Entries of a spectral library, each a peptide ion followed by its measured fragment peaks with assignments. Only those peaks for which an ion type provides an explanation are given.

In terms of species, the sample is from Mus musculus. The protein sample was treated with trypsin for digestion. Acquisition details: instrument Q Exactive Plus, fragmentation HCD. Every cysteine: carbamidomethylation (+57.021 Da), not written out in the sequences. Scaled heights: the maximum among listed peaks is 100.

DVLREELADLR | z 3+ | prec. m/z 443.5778
845.434;4 y7
827.425;35 y7-H2O
742.372;17 b6
613.333;3 b5
587.352;6 y5
557.815;23 y9^2
528.278;7 int LREE
501.277;3 y8^2
474.267;14 y4
403.230;10 y3
288.203;100 y2
271.176;5 y2-NH3
270.192;3 y2-H2O
215.103;11 b2
187.108;82 a2
175.119;19 y1
158.092;4 y1-NH3
102.055;5 imm(E)
Confidence: 99%

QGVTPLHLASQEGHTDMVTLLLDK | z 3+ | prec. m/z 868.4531
1148.626;64 y10
1110.087;53 y20^2 13C
1109.589;35 y20^2
1047.579;42 y9
1004.521;31 y18^2
993.480;24 b19-NH3^2
935.978;22 y17^2
932.549;24 y8
893.414;27 b17-NH3^2
879.436;30 y16^2
862.781;57 parent-NH3^3
862.451;23 parent-H2O^3
829.458;22 b8-NH3
827.896;21 b16-NH3^2
716.374;27 b7-NH3
702.445;29 y6
488.308;50 y4
375.224;84 y3
369.176;42 b4-NH3
368.194;21 b4-H2O
285.156;61 b3
268.129;28 b3-NH3
262.140;100 y2
201.124;21 int VT
186.087;40 b2
Confidence: 99%